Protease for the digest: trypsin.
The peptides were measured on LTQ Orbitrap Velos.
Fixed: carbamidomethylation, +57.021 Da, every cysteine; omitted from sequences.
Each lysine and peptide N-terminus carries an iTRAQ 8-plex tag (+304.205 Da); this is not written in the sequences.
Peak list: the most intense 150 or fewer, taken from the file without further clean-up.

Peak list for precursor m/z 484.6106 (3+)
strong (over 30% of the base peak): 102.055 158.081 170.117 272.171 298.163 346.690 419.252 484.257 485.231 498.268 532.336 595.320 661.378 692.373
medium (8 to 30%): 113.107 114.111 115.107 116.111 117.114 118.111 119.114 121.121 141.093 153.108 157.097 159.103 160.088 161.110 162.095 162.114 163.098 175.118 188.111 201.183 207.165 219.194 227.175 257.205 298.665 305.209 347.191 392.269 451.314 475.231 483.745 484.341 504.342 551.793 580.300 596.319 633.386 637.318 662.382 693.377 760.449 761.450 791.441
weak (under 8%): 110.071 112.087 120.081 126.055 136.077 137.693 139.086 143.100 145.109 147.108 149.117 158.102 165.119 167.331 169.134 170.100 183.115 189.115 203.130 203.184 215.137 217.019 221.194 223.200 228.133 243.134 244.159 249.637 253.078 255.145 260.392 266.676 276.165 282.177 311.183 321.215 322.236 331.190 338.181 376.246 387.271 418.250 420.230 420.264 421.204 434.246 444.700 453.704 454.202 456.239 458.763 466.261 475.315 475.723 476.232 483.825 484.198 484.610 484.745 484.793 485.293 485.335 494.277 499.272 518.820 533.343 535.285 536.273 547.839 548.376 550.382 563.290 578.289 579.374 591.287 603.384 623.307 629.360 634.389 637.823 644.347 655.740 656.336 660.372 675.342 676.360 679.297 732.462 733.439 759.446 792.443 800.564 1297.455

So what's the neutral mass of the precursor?
Using (m/z − 1.00728) × 3, the mass is 1450.810 Da.

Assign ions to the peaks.
175.118 is y1+ +R; 272.171 is y2+ +P; 498.268 is y4+ +PE; 249.637 is y4++; 595.320 is y5+ +P; 298.163 is y5++; 692.373 is y6+ +P; 346.690 is y6++; 791.441 is y7+ +V; 419.252 is b1+ +N; 532.336 is b2+ +I; 661.378 is b3+ +E; 760.449 is b4+ +V; 255.145 is y2-NH3+; 578.289 is y5-NH3+; 675.342 is y6-NH3+; 338.181 is y6-NH3++; 644.347 is b3-NH3+; 504.342 is a2+; 633.386 is a3+; 484.610 is precursor+++; 215.137 is internal IE-CO; 243.134 is internal IE; 421.204 is internal PPPE; 102.055 is immonium E; 112.087 is immonium R-NH3; 113.107 is reporter ion; 114.111 is reporter ion; 115.107 is reporter ion; 116.111 is reporter ion; 117.114 is reporter ion; 118.111 is reporter ion; 119.114 is reporter ion; 121.121 is reporter ion; 298.665 is y5++ 13C; 347.191 is y6++ 13C; 499.272 is y4+ 13C; 533.343 is b2+ 13C; 596.319 is y5+ 13C; 634.389 is a3+ 13C; 662.382 is b3+ 13C; 693.377 is y6+ 13C; 761.450 is b4+ 13C; 792.443 is y7+ 13C

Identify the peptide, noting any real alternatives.
  NIEVPPPEPR: near certain, 99%